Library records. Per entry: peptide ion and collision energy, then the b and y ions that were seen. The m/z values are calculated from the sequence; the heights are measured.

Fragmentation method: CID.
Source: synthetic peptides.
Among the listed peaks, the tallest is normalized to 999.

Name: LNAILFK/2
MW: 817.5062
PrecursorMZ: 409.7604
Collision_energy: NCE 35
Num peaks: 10
147.113 110 y1
228.134 390 b2
260.678 20 y4^2+
294.181 160 y2
299.171 140 b3
520.349 190 y4
525.340 40 b5
591.386 999 y5
672.408 30 b6
705.429 280 y6

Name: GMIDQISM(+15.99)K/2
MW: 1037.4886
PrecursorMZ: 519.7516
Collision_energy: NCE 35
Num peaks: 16
189.069 170 b2
247.636 40 y4^2+
294.148 90 y2
302.153 150 b3
381.180 589 y3
417.180 190 b4
425.721 719 y7^2+
491.241 60 y8^2+
494.264 220 y4
545.239 100 b5
622.323 210 y5
658.323 350 b6
737.350 999 y6
745.355 60 b7
850.434 470 y7
892.390 170 b8

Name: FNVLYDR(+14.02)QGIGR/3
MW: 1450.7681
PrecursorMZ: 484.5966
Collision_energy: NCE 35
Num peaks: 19
173.116 20 y3^2+
232.140 10 y2
262.119 380 b2
345.224 10 y3
350.714 90 y6^2+
361.187 210 b3
402.246 50 y4
408.228 150 y7^2+
461.743 60 b7^2+
474.271 70 b4
489.759 100 y8^2+
525.772 10 b8^2+
530.305 30 y5
546.301 999 y9^2+
554.283 20 b9^2+
595.836 989 y10^2+
610.825 10 b10^2+
637.334 10 b5
652.857 100 y11^2+

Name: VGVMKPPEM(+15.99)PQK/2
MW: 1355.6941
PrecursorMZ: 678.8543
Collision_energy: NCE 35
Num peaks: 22
256.166 80 b3
372.224 60 y3
373.181 20 y6^2+
387.206 110 b4
421.707 30 y7^2+
485.755 30 y8^2+
515.301 110 b5
519.260 50 y4
541.772 20 b10^2+
551.275 40 y9^2+
600.809 50 y10^2+
605.802 50 b11^2+
612.354 20 b6
629.320 60 y11^2+
648.302 70 y5
745.355 40 y6
838.449 60 b8
842.408 999 y7
970.503 80 y8
985.485 50 b9
1101.543 30 y9
1210.596 50 b11

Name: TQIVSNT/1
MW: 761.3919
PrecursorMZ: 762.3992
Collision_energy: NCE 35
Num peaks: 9
230.114 170 b2
321.140 20 y3
343.198 599 b3
420.209 240 y4
442.266 999 b4
529.298 400 b5
533.293 350 y5
643.341 689 b6
661.352 40 y6

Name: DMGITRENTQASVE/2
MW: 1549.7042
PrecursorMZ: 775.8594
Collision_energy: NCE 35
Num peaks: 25
247.129 133 y2
304.096 67 b3
334.161 100 y3
405.198 166 y4
417.180 33 b4
518.228 67 b5
533.257 133 y5
573.764 67 b10^2+
609.283 300 b11^2+
624.315 33 y11^2+
634.304 200 y6
652.799 300 b12^2+
674.329 133 b6
702.333 999 b13^2+
718.346 166 y13^2+
748.347 133 y7
803.372 67 b7
877.390 67 y8
917.415 133 b8
1018.462 266 b9
1033.491 100 y9
1134.539 200 y10
1146.521 566 b10
1217.558 633 b11
1304.590 333 b12

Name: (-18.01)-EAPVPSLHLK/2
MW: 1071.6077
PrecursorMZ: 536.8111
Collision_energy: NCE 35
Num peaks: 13
260.197 40 y2
280.129 190 b3
347.716 70 y6^2+
379.198 130 b4
397.256 40 y3
445.777 110 y8^2+
510.340 30 y4
597.372 50 y5
676.366 50 b7
694.425 999 y6
793.493 10 y7
813.425 70 b8
926.509 40 b9

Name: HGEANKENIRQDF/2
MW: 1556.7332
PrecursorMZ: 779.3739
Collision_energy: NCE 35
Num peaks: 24
324.130 40 b3
395.167 40 b4
509.210 60 b5
565.273 120 y4
575.292 60 b10^2+
582.294 20 y9^2+
617.812 40 y10^2+
637.305 80 b6
639.321 70 b11^2+
678.357 60 y5
682.334 60 y11^2+
696.834 999 b12^2+
710.844 360 y12^2+
766.348 20 b7
792.400 140 y6
880.391 30 b8
921.442 190 y7
993.475 80 b9
1049.537 90 y8
1149.576 30 b10
1163.580 90 y9
1234.617 130 y10
1363.660 80 y11
1420.682 60 y12

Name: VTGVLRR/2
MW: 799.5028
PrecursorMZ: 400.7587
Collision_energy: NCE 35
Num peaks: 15
175.119 849 y1
201.123 290 b2
258.145 100 b3
272.190 80 y4^2+
300.701 470 y5^2+
313.703 50 b6^2+
331.220 110 y2
351.224 999 y6^2+
357.213 160 b4
444.304 310 y3
470.297 50 b5
543.373 50 y4
600.394 410 y5
626.398 699 b6
701.442 120 y6

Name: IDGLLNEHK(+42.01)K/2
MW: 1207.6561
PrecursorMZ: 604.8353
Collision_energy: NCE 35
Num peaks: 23
229.118 60 b2
286.140 240 b3
317.218 150 y2
349.185 10 y5^2+
399.224 140 b4
405.727 70 y6^2+
446.730 30 b8^2+
454.277 120 y3
462.269 90 y7^2+
490.780 999 y8^2+
512.308 60 b5
531.783 110 b9^2+
548.293 290 y9^2+
583.320 210 y4
626.351 30 b6
697.363 400 y5
755.393 20 b7
810.447 340 y6
892.452 100 b8
923.531 40 y7
980.552 90 y8
1062.558 170 b9
1095.579 30 y9

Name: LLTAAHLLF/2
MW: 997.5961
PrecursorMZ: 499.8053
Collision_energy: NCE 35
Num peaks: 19
166.086 480 y1
227.175 300 b2
279.170 40 y2
328.223 60 b3
360.724 20 b7^2+
386.721 60 y7^2+
392.254 30 y3
399.260 30 b4
417.266 400 b8^2+
443.263 30 y8^2+
470.297 30 b5
529.313 40 y4
600.350 70 y5
607.356 50 b6
671.388 110 y6
720.440 120 b7
772.435 829 y7
833.524 999 b8
885.519 20 y8

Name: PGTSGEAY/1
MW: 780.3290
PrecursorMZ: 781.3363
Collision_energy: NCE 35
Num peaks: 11
253.118 10 y2
256.129 90 b3
343.161 100 b4
382.161 150 y3
400.183 60 b5
439.182 20 y4
526.214 50 y5
529.225 869 b6
600.262 999 b7
627.262 70 y6
684.284 60 y7